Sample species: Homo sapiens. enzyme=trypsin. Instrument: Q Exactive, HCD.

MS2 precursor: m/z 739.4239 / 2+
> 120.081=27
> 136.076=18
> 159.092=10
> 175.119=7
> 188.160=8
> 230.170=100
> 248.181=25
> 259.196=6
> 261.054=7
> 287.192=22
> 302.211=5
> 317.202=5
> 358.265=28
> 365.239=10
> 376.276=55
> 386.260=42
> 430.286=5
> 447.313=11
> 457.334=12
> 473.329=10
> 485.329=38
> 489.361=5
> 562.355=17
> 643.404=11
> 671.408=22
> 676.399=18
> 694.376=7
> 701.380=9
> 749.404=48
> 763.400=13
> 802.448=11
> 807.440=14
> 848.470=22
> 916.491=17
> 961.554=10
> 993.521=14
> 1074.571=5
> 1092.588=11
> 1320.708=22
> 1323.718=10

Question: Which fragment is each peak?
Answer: y1 (376.276) | y2 (562.355) | y3 (676.399) | y4 (807.440) | y5 (993.521) | y6 (1092.588) | b1 (287.192) | b2 (386.260) | b3 (485.329) | b4 (671.408) | b5 (802.448) | b6 (916.491) | a1 (259.196) | a2 (358.265) | a3 (457.334) | immonium W (159.092) | tag ion (230.170)

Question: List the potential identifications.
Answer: (+229.16)-GVVWMNWK(+229.16) - secure

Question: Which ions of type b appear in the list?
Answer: b1, b2, b3, b4, b5 and b6.

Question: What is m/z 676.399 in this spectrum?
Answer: Peak at m/z 676.399, assigned y3: the last 3 residues (NWK), charge 1+.